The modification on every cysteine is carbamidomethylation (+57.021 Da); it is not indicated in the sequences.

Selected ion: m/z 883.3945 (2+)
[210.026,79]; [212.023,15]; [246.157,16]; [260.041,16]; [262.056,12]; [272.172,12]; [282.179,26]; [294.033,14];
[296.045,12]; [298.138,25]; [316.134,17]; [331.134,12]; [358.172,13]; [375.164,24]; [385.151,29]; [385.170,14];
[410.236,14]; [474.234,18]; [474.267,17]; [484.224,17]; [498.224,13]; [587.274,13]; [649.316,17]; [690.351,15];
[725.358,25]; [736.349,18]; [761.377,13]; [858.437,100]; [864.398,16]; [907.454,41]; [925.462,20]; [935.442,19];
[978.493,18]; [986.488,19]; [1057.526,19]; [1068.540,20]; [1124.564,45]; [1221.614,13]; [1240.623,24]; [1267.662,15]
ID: [-17.0265]-QGFSVDDVAQSLNCSR
Chance of being right: 90%
Formula: C72H112N22O28S
Calculated mass: 1764.7737 Da
Matched intensity: 15%
From protein: Galactokinase (GAL1, P04385)
Protein positions: 355-370
Taxon: Saccharomyces cerevisiae
Peak annotations: b3 at 316.134, b4-H2O at 385.151, b5-H2O at 484.224, y5 at 649.316, y6 at 736.349, y7 at 864.398, y8 at 935.442

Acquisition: Material from Saccharomyces cerevisiae was analysed. Conditions of this sample: material: cells; treatment: GFP-Trap pull-down of NS-mtGFP; medium: SLac-Ura with 0.5% galactose; time: 20 h growth; extract: on-bead tryptic digest. The proteins had been digested by trypsin. Data were collected on impact II. Peaks come from MaxQuant's processed lists, in which most multiply charged fragments are given as 1+.